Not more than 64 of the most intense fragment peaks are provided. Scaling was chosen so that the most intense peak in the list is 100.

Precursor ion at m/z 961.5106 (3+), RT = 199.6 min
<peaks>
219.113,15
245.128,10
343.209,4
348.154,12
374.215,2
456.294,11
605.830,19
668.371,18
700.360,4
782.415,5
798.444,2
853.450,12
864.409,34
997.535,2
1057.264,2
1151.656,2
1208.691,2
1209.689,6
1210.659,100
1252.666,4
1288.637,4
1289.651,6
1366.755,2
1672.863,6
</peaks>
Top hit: ASANAALASGKADAVAFGVPFIANPDLPAR
Match probability: 60%
Annotated peaks: 219.113 -> int AF; 245.128 -> int PF; 343.209 -> y3; 456.294 -> y4; 605.830 -> y11(2+); 668.371 -> y6; 782.415 -> y7; 853.450 -> y8; 1210.659 -> y11; 1366.755 -> y13; 1672.863 -> b19

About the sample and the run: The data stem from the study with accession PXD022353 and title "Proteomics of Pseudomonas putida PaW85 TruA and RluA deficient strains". This sample is of Pseudomonas putida KT2440 origin. Sample conditions: strain: PaW85 (KT2440 isogenic); material: whole cells; genotype: truA deletion; medium: M9 glucose + casamino acids; time: mid-log phase. Digestion: trypsin. The measurements were made on LTQ Orbitrap XL.